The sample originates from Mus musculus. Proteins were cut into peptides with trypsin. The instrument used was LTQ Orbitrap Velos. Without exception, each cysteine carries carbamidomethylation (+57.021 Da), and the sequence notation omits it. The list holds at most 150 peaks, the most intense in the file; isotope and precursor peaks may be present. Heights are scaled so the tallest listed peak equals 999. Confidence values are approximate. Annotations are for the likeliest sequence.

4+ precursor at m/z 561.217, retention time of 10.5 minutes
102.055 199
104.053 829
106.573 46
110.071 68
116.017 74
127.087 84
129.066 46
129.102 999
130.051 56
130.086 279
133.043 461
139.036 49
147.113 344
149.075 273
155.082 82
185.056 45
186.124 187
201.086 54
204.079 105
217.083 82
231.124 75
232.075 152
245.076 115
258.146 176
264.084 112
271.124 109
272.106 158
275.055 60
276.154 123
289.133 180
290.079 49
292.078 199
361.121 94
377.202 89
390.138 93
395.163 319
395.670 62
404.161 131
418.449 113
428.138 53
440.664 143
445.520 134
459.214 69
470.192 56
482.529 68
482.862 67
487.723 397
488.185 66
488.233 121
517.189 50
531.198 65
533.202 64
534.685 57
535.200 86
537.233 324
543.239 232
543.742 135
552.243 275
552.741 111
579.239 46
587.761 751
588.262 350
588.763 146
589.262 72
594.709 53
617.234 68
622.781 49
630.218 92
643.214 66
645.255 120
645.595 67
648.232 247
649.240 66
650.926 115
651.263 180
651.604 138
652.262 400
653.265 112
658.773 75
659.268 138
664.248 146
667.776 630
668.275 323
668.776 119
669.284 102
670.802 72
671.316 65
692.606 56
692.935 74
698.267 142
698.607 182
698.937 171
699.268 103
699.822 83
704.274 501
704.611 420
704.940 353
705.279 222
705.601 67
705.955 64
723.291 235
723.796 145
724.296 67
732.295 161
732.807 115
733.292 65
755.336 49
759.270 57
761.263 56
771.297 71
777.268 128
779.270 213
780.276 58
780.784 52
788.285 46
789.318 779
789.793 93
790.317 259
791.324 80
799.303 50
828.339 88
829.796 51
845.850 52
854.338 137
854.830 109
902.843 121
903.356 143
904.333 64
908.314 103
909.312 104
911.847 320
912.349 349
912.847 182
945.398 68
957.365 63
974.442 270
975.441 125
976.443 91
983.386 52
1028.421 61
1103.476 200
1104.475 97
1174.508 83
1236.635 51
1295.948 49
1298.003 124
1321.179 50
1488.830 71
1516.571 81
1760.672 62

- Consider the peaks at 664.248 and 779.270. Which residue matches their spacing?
  The gap is 115.022, which matches aspartate (D), residue mass 115.027.

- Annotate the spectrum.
  y1 +K: 147.113
y2 +E: 276.154
y3 +T: 377.202
y4 +C: 537.233
y5 +D: 652.262
y6 +H: 789.318
y6++: 395.163
y7++ +K: 459.214
y8 +G: 974.442
y8++: 487.723
y9 +E: 1103.476
y9++: 552.243
y10 +A: 1174.508
y10++: 587.761
y11++ +C: 667.776
y11+++: 445.520
y12++ +E: 732.295
y14++ +ED: 854.338
y15++ +D: 911.847
y16+++ +K: 650.926
y17+++ +C: 704.274
b2 +MC: 292.078
b4 +KD: 535.200
b5 +E: 664.248
b6 +D: 779.270
b6++: 390.138
b7 +E: 908.314
y1-H2O: 129.102
y1-NH3: 130.086
y2-H2O: 258.146
y9-H2O++: 543.239
y11-H2O++: 658.773
y11-NH3++: 659.268
y12-H2O++: 723.291
y15-H2O++: 902.843
b4-H2O: 517.189
b6-H2O: 761.263
a2: 264.084
internal GK: 186.124
internal AE: 201.086
internal CA-CO: 204.079
internal DE-CO: 217.083
internal CA: 232.075
internal DE: 245.076
internal CK: 289.133
internal EC: 290.079
internal CKD: 404.161
internal CKDE: 533.202
immonium E: 102.055
immonium M: 104.053
immonium H: 110.071
immonium C(cam): 133.043
y9-H2O++ isotope: 543.742
y9++ isotope: 552.741
y10++ isotope: 588.262
y10++ 2nd isotope: 588.763
y10++ 3rd isotope: 589.262
y16+++ isotope: 651.263
y5 isotope: 653.265
y11++ isotope: 668.275
y11++ 2nd isotope: 668.776
y17+++ isotope: 704.611
y17+++ 2nd isotope: 704.940
y17+++ 3rd isotope: 705.279
y12-H2O++ isotope: 723.796
y12-H2O++ 2nd isotope: 724.296
b6 isotope: 780.276
y6 isotope: 790.317
y6 2nd isotope: 791.324
b7 isotope: 909.312
y15++ isotope: 912.349
y15++ 2nd isotope: 912.847
y8 isotope: 975.441
y8 2nd isotope: 976.443
y9 isotope: 1104.475

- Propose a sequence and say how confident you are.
  * MCKDEDECAEGKHDCTEK | 0.99

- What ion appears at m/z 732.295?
  The signal at m/z 732.295 corresponds to y12++, namely the last 12 residues (ECAEGKHDCTEK), charge 2+.

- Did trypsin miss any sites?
  Missed after K3 and K12; count 2.

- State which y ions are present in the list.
  y1, y2, y3, y4, y5, y6, y7, y8, y9, y10, y11, y12, y14, y15, y16 and y17.